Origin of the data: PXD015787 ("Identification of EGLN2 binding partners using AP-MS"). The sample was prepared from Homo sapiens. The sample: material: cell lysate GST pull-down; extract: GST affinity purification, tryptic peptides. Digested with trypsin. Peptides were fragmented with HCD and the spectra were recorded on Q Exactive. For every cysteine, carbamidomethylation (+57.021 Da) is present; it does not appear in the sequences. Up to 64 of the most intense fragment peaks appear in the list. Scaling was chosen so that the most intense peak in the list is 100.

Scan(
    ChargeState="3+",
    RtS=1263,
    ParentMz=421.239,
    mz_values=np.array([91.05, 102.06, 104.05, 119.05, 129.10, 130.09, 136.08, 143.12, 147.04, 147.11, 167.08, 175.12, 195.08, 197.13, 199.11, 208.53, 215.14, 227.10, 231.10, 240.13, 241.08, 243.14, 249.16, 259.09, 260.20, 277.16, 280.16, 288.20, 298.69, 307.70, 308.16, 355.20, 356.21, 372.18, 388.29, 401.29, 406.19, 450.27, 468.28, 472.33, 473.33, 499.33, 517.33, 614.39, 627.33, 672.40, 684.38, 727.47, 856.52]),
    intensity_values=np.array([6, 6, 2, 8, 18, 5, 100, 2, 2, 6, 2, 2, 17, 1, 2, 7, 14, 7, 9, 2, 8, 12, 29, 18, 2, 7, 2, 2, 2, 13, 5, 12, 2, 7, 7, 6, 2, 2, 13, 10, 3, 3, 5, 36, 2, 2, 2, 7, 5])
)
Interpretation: YLEELPEKLK (99%)
Formula: C59H96N12O18
Theoretical neutral mass: 1260.6966 Da
Intensity explained: 80%
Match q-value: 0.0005
Ions assigned:
147.11,y1
260.20,y2
388.29,y3
517.33,y4
614.39,y5
307.70,y5++
727.47,y6
856.52,y7
277.16,b2
406.19,b3
129.10,y1-H2O
130.09,y1-NH3
499.33,y4-H2O
298.69,y5-H2O++
249.16,a2
199.11,internal PE-CO
215.14,internal LE-CO
227.10,internal PE
231.10,internal EE-CO
241.08,internal EE-H2O
243.14,internal LE
259.09,internal EE
355.20,internal PEK
372.18,internal LEE
468.28,internal LPEK
102.06,imm E
136.08,imm Y